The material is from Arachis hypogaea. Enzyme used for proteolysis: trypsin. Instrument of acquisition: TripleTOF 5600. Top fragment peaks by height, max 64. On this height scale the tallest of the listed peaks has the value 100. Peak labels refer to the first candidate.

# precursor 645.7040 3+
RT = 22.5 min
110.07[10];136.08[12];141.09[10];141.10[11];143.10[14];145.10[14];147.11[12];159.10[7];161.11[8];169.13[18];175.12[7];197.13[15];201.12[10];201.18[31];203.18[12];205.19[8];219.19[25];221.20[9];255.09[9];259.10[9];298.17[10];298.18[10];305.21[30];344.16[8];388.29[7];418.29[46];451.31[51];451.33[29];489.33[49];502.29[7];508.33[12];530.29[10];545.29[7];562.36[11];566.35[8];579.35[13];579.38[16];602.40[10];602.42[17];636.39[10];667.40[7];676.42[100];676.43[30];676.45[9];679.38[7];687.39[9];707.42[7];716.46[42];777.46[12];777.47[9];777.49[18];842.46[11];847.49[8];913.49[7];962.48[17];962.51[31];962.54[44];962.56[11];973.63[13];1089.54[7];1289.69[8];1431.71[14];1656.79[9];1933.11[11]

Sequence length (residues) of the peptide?
A total of 12 residues.

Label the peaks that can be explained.
451.31 y1 +K[iTRAQ8plex]; 579.38 y2 +Q; 676.43 y3 +P; 777.47 y4 +T; 418.29 b1 +[iTRAQ8plex]-I; 489.33 b2 +A; 602.42 b3 +I; 716.46 b4 +N; 847.49 b5 +M; 962.54 b6 +D; 562.36 y2-NH3; 305.21 cleaved tag

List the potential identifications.
[iTRAQ8plex]-IAINMDPVTPQK[iTRAQ8plex]
Conf.: very strong